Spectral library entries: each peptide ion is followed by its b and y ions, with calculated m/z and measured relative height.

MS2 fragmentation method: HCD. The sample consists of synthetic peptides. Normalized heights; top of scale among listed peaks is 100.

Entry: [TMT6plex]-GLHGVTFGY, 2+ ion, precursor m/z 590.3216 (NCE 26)
BEGIN PEAKS
182.081 (9) y1
239.103 (14) y2
297.682 (44) b4 2+
347.216 (54) b5 2+
386.171 (21) y3
397.740 (100) b6 2+
400.276 (10) b2
471.274 (36) b7 2+
487.219 (14) y4
499.785 (90) b8 2+
537.335 (30) b3
586.287 (3) y5
594.356 (30) b4
643.309 (3) y6
693.424 (67) b5
780.367 (4) y7
794.472 (41) b6
941.541 (6) b7
998.562 (6) b8
END PEAKS

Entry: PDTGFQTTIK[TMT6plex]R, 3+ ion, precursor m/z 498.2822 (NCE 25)
BEGIN PEAKS
175.119 (3) y1
213.087 (28) b2
314.135 (7) b3
371.156 (1) b4
373.758 (1) y4 2+
424.282 (4) y5 2+
488.311 (10) y6 2+
561.845 (11) y7 2+
590.356 (33) y8 2+
640.880 (100) y9 2+
659.864 (1) b10 2+
698.393 (94) y10 2+
END PEAKS

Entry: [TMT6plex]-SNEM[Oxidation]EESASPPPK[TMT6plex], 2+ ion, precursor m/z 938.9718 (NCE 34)
BEGIN PEAKS
317.202 (5) b1
376.276 (9) y1
431.245 (4) b2
473.328 (17) y2
560.288 (10) b3
570.381 (31) y3
667.434 (100) y4
707.323 (3) b4
754.466 (14) y5
825.503 (4) y6
836.366 (4) b5
912.535 (8) y7
965.408 (5) b6
1041.578 (2) y8
1052.440 (3) b7
1123.478 (6) b8
1170.620 (1) y9
1210.510 (17) b9
END PEAKS

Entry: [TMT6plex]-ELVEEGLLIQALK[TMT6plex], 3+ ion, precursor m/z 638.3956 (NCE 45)
BEGIN PEAKS
245.184 (1) y2 2+
359.213 (22) b1
376.276 (56) y1
472.297 (36) b2
489.360 (37) y2
560.397 (34) y3
571.365 (42) b3
688.456 (18) y4
700.408 (38) b4
801.540 (3) y5
829.450 (27) b5
886.472 (100) b6
999.556 (33) b7
1112.640 (6) b8
END PEAKS

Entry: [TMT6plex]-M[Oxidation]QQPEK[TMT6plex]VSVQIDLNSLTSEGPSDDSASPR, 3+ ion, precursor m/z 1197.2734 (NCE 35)
BEGIN PEAKS
175.119 (11) y1
272.172 (23) y2
359.204 (11) y3
377.206 (12) b1
430.241 (8) y4
505.264 (8) b2
517.273 (100) y5
608.842 (16) b6 2+
632.300 (64) y6
633.323 (32) b3
658.376 (18) b7 2+
701.892 (24) b8 2+
747.327 (7) y7
751.426 (20) b9 2+
815.455 (37) b10 2+
834.359 (4) y8
859.418 (9) b5
871.997 (12) b11 2+
929.511 (47) b12 2+
931.412 (27) y9
986.053 (11) b13 2+
988.433 (96) y10
1043.074 (13) b14 2+
1086.590 (18) b15 2+
1117.476 (23) y11
1204.508 (49) y12
1305.555 (70) y13
1315.744 (6) b7
1418.639 (18) y14
1479.249 (9) y26 2+
1479.760 (22) b23 2+
1505.671 (23) y15
1619.714 (16) y16
1732.798 (16) y17
END PEAKS

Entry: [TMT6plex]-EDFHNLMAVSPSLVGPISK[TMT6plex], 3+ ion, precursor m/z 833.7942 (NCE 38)
BEGIN PEAKS
337.226 (2) y4 2+
376.276 (10) y1
379.687 (25) b4 2+
436.709 (100) b5 2+
463.308 (26) y2
474.240 (14) b2
493.251 (71) b6 2+
558.771 (23) b7 2+
576.392 (4) y3
594.289 (29) b8 2+
621.308 (14) b3
643.824 (5) b9 2+
673.445 (22) y4
687.340 (4) b10 2+
730.466 (44) y5
758.367 (10) b4
829.534 (14) y6
872.410 (9) b5
942.619 (3) y7
985.494 (7) b6
1029.651 (2) y8
1116.535 (6) b7
1126.703 (9) y9
1187.572 (5) b8
1213.735 (4) y10
1286.640 (2) b9
1373.672 (1) b10
END PEAKS

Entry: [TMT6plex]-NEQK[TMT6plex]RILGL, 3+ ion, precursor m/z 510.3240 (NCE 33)
BEGIN PEAKS
132.102 (40) y1
189.123 (100) y2
302.207 (27) y3
344.213 (47) b1
479.790 (47) b4 2+
528.858 (80) y7 2+
593.379 (47) y8 2+
601.314 (20) b3
670.924 (20) b7 2+
END PEAKS

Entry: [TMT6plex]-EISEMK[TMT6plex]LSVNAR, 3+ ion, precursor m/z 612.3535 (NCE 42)
BEGIN PEAKS
175.119 (100) y1
246.156 (12) y2
359.213 (67) b1
360.199 (9) y3
459.267 (8) y4
472.297 (30) b2
508.824 (6) y7 2+
546.299 (21) y5
559.329 (15) b3
574.345 (21) y8 2+
588.839 (60) b6 2+
638.866 (7) y9 2+
645.381 (20) b7 2+
659.383 (22) y6
682.382 (22) y10 2+
688.371 (40) b4
688.897 (39) b8 2+
738.431 (13) b9 2+
738.924 (27) y11 2+
795.452 (25) b10 2+
819.412 (18) b5
830.971 (26) b11 2+
END PEAKS